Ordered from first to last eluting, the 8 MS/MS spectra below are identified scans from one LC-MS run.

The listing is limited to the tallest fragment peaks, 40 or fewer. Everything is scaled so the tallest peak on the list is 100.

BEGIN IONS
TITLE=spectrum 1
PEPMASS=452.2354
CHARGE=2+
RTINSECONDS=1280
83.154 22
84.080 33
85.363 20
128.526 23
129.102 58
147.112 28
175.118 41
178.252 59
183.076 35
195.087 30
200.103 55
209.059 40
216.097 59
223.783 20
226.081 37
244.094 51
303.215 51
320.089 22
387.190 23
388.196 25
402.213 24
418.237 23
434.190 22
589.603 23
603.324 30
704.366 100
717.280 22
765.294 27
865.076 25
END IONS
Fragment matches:
84.080	Imm-K-NH3
175.118	y(1)
183.076	b(2)-NH3
200.103	b(2)
303.215	y(2)
418.237	y(3)
603.324	y(5)
704.366	y(6)
Sequences that fit:
#1 AQTANDKR (confidence 0.99)
Chemical formula: C35H62N14O14
Calculated mass: 902.4570 Da
Share of listed intensity explained: 36%
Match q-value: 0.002
Measured neutral mass: 902.456 Da

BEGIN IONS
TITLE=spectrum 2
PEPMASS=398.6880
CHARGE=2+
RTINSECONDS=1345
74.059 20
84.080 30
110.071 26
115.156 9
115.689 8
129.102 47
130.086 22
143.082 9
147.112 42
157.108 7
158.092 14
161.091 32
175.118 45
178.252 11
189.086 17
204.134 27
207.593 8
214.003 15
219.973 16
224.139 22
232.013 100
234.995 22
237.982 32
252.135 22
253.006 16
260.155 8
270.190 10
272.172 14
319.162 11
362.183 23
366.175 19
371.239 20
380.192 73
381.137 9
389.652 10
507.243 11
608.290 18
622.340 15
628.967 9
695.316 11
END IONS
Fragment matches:
74.059	a(1)
84.080	Imm-K-NH3
129.102	y(1)-H2O
130.086	y(1)-NH3
147.112	y(1)
161.091	a(2)
189.086	b(2)
204.134	y(2)
319.162	y(3)
507.243	y(5)
608.290	y(6)
695.316	y(7)
Sequences that fit:
#1 TSTSTDGK (confidence 0.99)
Chemical formula: C30H53N9O16
Calculated mass: 795.3610 Da
Share of listed intensity explained: 33%
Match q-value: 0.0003
Measured neutral mass: 795.361 Da

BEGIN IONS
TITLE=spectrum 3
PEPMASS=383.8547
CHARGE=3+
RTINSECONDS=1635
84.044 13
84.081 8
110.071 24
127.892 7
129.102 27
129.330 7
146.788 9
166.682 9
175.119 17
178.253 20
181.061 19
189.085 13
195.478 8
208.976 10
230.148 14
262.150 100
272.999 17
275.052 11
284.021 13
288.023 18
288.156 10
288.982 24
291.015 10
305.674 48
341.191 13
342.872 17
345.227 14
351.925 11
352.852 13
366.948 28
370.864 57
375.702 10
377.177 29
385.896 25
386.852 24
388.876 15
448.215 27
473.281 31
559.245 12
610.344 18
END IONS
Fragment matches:
84.044	Imm-E-H2O
84.081	Imm-K-NH3
175.119	y(1)
230.148	b(2)
262.150	y(2)
377.177	y(3)
448.215	y(4)
559.245	y(5)-NH3
Sequences that fit:
#1 TKSEQQADSR (confidence 0.99)
Chemical formula: C44H76N16O20
Calculated mass: 1148.5422 Da
Share of listed intensity explained: 27%
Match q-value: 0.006
Measured neutral mass: 1148.542 Da

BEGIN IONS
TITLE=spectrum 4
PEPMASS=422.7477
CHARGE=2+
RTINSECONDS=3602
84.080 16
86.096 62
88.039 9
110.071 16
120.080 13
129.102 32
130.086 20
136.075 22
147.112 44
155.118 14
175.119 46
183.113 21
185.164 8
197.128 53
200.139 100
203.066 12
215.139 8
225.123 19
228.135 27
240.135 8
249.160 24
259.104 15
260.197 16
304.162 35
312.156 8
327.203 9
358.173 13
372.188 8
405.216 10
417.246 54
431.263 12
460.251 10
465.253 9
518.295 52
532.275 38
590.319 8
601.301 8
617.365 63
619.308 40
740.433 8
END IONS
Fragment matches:
84.080	Imm-K-NH3
86.096	Imm-L/I
129.102	y(1)-H2O
130.086	y(1)-NH3
147.112	y(1)
200.139	a(2)
228.135	b(2)
259.104	internal SGN
260.197	y(2)
327.203	b(3)
358.173	internal VSGN
372.188	internal SGNI
431.263	y(4)
518.295	y(5)
617.365	y(6)
Sequences that fit:
#1 NLVSGNIK (confidence 0.99)
Chemical formula: C36H65N11O12
Calculated mass: 843.4814 Da
Share of listed intensity explained: 49%
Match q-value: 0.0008
Measured neutral mass: 843.481 Da

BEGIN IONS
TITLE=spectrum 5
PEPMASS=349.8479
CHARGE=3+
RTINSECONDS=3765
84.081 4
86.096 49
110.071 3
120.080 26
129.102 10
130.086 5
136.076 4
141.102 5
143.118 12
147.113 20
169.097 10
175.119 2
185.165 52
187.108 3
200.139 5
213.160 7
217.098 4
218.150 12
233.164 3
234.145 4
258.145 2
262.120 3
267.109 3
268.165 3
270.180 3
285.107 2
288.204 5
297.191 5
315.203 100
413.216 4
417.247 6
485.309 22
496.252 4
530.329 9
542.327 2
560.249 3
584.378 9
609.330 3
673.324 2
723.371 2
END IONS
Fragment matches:
84.081	Imm-K-NH3
86.096	Imm-L/I
110.071	Imm-H
120.080	Imm-F
129.102	y(1)-H2O
130.086	y(1)-NH3
147.113	y(1)
233.164	a(2)
258.145	y(2)-H2O
413.216	y(3)
496.252	y(4)-CH4SO
560.249	y(4)
673.324	y(5)
Sequences that fit:
#1 LFNIM[+15.9949]HEK (confidence 0.98)
Chemical formula: C47H74N12O13S
Calculated mass: 1046.5219 Da
Share of listed intensity explained: 31%
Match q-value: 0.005
Measured neutral mass: 1046.522 Da

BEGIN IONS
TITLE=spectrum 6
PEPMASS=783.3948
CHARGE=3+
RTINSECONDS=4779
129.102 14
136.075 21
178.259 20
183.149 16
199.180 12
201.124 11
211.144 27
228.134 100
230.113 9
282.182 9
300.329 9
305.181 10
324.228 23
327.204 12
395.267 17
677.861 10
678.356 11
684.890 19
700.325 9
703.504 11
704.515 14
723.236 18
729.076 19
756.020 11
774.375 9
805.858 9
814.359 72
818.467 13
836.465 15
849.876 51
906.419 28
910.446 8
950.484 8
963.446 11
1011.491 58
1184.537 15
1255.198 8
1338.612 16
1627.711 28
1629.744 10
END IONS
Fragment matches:
129.102	y(1)-H2O
183.149	internal PL-CO
211.144	internal PL
228.134	b(2)
282.182	internal LAP
305.181	y(3)
324.228	internal PLL
327.204	b(3)
395.267	internal PLLA
814.359	y(15)^2+
849.876	y(16)^2+
906.419	y(17)^2+
910.446	b(17)^2+
1011.491	y(19)^2+
1184.537	y(11)
1627.711	y(15)
Sequences that fit:
#1 LNVPLLAPMSQSNTHESSHASK (confidence 0.90)
Chemical formula: C99H162N30O34S
Calculated mass: 2347.1590 Da
Share of listed intensity explained: 62%
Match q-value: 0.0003
Measured neutral mass: 2347.163 Da

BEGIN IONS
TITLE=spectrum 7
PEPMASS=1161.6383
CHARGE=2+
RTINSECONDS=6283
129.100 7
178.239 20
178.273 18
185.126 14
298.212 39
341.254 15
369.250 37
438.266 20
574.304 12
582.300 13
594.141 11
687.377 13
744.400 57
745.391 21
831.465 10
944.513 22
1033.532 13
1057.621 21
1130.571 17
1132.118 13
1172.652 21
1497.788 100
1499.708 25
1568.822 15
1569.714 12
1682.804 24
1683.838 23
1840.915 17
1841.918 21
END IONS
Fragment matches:
185.126	b(2)
298.212	b(3)
341.254	a(4)
369.250	b(4)
687.377	y(6)
744.400	y(7)
944.513	y(9)
1497.788	y(14)
1568.822	y(15)
1840.915	y(18)
1841.918	y(18) iso1
Sequences that fit:
#1 ALIAISANAPLDDISIGPNSLTR (confidence 0.90)
Chemical formula: C101H172N28O34
Calculated mass: 2321.2591 Da
Share of listed intensity explained: 54%
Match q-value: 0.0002
Measured neutral mass: 2321.262 Da

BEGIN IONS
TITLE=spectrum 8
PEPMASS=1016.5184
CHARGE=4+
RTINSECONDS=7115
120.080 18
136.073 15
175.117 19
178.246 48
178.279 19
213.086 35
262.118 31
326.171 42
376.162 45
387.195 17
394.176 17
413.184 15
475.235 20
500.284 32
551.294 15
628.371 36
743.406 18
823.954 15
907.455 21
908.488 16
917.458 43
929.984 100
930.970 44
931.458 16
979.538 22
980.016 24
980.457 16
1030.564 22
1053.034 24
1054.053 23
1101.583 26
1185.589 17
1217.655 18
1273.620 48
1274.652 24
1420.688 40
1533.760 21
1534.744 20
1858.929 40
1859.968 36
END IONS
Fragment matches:
120.080	Imm-F
136.073	Imm-Y
175.117	y(1)
213.086	internal PD
262.118	b(2)
326.171	internal PDI
376.162	b(3)
394.176	internal M[+15.9949]VF
475.235	b(4)
500.284	y(4)
551.294	y(10)^2+
628.371	y(5)
743.406	y(6)
823.954	y(15)^2+
917.458	y(8)
929.984	y(17)^2+
1030.564	y(9)
1053.034	y(19)^2+
1101.583	y(10)
1273.620	y(12)
1420.688	y(13)
1533.760	y(14)
1858.929	y(17)
Sequences that fit:
#1 FNNVLLTADKFASAGYM[+15.9949]VFVPDILFGDAISSDKPIDR (confidence 0.90)
Chemical formula: C186H284N44O56S
Calculated mass: 4062.0449 Da
Share of listed intensity explained: 65%
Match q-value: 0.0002
Measured neutral mass: 4062.044 Da

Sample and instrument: Conditions of this sample: organism: Saccharomyces cerevisiae. Digestion protease: trypsin. MS/MS fragmentation: HCD.